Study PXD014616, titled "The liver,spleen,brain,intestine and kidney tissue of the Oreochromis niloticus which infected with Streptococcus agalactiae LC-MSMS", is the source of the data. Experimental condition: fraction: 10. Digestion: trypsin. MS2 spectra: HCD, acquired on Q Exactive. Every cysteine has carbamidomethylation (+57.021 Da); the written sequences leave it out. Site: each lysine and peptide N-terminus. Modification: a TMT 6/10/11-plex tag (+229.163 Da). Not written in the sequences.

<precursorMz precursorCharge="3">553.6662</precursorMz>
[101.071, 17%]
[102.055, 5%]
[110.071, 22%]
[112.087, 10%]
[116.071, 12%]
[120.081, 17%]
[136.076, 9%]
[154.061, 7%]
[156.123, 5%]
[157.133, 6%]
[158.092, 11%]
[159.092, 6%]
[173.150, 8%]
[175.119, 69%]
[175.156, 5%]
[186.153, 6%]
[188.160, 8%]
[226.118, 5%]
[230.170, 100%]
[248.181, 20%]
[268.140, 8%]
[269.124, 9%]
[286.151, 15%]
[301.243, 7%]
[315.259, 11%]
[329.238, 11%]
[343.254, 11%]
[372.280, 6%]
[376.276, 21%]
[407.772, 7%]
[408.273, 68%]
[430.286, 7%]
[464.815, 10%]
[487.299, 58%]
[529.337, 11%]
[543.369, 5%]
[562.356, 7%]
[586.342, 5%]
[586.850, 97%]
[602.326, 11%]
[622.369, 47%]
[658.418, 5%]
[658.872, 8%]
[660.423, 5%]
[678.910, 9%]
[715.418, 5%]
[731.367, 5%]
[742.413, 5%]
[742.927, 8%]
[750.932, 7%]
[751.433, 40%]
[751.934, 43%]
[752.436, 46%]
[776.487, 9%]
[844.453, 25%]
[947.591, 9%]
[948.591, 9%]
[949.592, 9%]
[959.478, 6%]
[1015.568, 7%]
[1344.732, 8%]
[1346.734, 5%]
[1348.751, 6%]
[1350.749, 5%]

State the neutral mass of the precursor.
Subtract 1.00728 from the m/z and multiply the result by 3: 1657.977 Da.

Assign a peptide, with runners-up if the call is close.
IKDLEDALQR
Confidence: 99%

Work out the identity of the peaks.
intact tag = 230.170, b6²⁺ = 586.850, y1 = 175.119, b3²⁺ = 408.273, y4 = 487.299, b7²⁺ = 622.369, y7 = 844.453, immonium Q = 101.071, y2-NH3 = 286.151, b5²⁺ = 529.337, y1-NH3 = 158.092, b1 = 343.254, a1 = 315.259, y5 = 602.326, immonium R-NH3 = 112.087, b4²⁺ = 464.815, b8²⁺ = 678.910, y9²⁺ = 658.872, y8 = 959.478, internal KDLE = 715.418, immonium E = 102.055, y6 = 731.367

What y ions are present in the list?
y1, y4, y5, y6, y7, y8 and y9.

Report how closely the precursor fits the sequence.
The expected m/z is 553.6662, making the error -0.1 ppm.

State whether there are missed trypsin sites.
Total missed: 1 (after K2).

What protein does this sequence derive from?
Keratin 5 (LOC100692901, I3JRJ3), residues 431 to 440; the same sequence is also encoded elsewhere (other genes: 1).